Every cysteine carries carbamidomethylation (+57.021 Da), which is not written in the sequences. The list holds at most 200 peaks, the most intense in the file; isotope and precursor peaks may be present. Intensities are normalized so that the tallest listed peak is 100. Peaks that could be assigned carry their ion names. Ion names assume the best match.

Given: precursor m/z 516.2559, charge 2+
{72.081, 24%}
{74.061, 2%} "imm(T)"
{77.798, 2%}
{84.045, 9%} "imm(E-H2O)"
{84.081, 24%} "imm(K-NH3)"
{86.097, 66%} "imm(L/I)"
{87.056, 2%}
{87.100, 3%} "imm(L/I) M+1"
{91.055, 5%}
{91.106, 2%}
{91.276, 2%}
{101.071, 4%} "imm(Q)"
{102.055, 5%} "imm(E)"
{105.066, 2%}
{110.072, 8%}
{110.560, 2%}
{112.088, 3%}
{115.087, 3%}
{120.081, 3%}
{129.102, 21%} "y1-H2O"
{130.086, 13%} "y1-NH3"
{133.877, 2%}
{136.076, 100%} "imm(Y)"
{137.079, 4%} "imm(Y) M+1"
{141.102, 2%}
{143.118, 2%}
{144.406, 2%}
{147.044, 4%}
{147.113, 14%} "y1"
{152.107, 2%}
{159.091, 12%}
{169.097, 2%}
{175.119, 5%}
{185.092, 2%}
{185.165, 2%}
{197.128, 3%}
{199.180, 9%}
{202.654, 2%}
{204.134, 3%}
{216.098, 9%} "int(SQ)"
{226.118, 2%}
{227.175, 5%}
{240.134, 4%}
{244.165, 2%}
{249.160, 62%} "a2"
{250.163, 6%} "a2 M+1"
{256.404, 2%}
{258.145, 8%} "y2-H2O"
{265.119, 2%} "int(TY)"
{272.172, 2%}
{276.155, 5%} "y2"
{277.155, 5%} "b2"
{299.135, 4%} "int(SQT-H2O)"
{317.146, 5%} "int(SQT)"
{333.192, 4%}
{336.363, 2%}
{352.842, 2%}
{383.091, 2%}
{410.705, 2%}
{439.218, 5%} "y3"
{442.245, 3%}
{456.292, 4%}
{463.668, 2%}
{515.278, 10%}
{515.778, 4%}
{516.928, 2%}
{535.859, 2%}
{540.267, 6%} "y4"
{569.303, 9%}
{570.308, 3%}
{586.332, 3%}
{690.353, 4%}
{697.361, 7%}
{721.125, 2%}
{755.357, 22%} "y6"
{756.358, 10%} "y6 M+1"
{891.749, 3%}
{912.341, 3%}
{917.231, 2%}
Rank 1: YISQTYEK (98%)
Mods: none
Formula: C47H70N10O16
Precursor mass error: +0.1 ppm
Share of listed intensity explained: 67%
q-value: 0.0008
Species: Sparus aurata
Measured neutral mass: 1030.497 Da
Stretches of unproven order: Y1-I2, S3-Q4

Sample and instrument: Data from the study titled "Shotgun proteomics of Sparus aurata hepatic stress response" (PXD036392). Organism(s): Sparus aurata. Recorded for this sample: material: liver; trial: overcrowding; time: 54 days. Proteins were cut into peptides with trypsin. MS/MS acquired on Q Exactive.